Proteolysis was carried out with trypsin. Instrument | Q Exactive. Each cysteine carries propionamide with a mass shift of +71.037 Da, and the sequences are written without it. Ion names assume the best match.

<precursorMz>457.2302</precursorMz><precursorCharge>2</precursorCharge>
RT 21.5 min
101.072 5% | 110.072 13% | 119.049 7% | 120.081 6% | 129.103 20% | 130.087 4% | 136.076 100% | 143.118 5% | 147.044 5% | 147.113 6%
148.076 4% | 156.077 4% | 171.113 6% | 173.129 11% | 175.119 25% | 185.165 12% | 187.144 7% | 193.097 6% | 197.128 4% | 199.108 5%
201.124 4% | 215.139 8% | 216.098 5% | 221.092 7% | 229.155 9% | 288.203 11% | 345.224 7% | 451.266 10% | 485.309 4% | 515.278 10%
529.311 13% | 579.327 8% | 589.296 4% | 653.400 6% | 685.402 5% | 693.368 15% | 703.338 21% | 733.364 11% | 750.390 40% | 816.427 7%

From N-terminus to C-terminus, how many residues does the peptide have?
Residue count: 7.

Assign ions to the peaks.
175.119: y1 +R, 288.203: y2 +L, 451.266: y3 +Y, 579.327: y4 +Q, 693.368: y5 +N, 750.390: y6 +G, 221.092: b2 +YG, 733.364: y6-NH3, 193.097: a2, 101.072: imm. Q, 136.076: imm. Y

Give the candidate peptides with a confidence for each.
1. YGNQYLR | 99%

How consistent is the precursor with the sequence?
Compared with the calculated m/z (457.2300), the error amounts to +0.5 ppm.

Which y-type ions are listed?
y1, y2, y3, y4, y5 and y6.